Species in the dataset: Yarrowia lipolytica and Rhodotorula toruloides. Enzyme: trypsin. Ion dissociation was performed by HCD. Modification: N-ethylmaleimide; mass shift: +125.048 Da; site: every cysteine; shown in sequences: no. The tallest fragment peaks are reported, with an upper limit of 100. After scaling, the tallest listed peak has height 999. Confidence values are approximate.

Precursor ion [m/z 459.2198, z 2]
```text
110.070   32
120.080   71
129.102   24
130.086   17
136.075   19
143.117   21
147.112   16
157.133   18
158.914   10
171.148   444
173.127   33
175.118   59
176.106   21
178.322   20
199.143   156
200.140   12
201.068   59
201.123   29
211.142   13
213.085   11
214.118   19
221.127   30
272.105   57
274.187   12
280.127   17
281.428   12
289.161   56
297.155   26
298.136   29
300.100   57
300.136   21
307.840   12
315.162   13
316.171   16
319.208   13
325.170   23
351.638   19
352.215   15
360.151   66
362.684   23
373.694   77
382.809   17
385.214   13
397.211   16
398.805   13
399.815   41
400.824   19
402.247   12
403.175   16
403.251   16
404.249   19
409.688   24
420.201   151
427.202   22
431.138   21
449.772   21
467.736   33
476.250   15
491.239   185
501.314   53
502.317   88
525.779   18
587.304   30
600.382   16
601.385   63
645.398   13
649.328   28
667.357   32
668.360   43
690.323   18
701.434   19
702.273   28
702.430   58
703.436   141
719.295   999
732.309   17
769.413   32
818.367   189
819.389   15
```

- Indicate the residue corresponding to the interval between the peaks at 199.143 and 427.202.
  The spacing of 228.059 matches cysteine (C) with N-ethylmaleimide, whose residue mass is 228.057.

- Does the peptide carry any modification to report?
  No reportable modification.

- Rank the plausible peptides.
  1. VVCAMGGR, probability 99%

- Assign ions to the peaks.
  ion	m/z
y6	719.295
a2	171.148
y7	818.367
y5	491.239
b2	199.143
y4	420.201
y6++	360.151
y1	175.118
internal CA	300.100
internal CA-CO	272.105
y3	289.161
y6-NH3	702.273
y7++	409.688
b3	427.202
internal CAM	431.138
y6-NH3++	351.638
y4-NH3	403.175

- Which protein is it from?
  Cell cycle arrest protein BUB3 (Rt10032_c03g1271, A0A511KCX6, Rhodotorula toruloides), residues 156 to 163 (not unique: other genes encoding it, 1).

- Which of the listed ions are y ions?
  y1, y3, y4, y5, y6 and y7.

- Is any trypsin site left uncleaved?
  No, none.